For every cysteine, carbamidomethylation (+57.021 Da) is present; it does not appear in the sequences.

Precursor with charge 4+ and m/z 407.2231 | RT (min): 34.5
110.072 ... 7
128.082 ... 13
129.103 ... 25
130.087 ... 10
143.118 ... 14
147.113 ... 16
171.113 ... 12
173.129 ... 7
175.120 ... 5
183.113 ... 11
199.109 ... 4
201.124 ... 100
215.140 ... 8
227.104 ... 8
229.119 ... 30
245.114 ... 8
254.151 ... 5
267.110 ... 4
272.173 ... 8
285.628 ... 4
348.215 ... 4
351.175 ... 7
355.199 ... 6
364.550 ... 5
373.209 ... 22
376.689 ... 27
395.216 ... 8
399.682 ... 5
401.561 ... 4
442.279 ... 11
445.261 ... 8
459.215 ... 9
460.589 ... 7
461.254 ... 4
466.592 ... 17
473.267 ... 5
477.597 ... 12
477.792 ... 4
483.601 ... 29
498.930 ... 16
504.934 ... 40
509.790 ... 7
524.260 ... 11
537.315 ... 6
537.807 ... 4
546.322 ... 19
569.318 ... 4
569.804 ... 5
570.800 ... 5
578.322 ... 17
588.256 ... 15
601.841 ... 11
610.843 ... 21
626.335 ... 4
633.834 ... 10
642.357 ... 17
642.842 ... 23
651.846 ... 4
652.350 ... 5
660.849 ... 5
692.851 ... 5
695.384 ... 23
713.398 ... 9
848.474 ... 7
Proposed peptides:
- IDLEHM[Oxidation]RTIKPEK (99%)
Monoisotopic mass: 1624.8607 Da | Precursor mass error: +1.6 ppm | Share of listed intensity explained: 49% | Backbone bonds with an ion: 7 of 12 | Protein: Ras-related protein Rab-28 (RAB28, P51157) | Position in protein: 131-143 | Taxon: Homo sapiens | Neutral mass: 1624.863 Da | Order not shown by the fragments: M6-K10, P11-E12
Annotation: 147.113 y1, 373.209 y3, 509.790 y8++, 578.322 y9++, 642.842 y10++, 466.592 y11+++, 504.934 y12+++, 229.119 b2, 129.103 y1-H2O, 130.087 y1-NH3, 355.199 y3-H2O, 477.792 y8-CH4SO++, 546.322 y9-CH4SO++, 569.318 y9-H2O++, 569.804 y9-NH3++, 610.843 y10-CH4SO++, 633.834 y10-H2O++, 201.124 a2, 110.072 immonium H

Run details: The sample was taken from Homo sapiens. Digestion of the proteins employed trypsin. Fragmentation mode: HCD.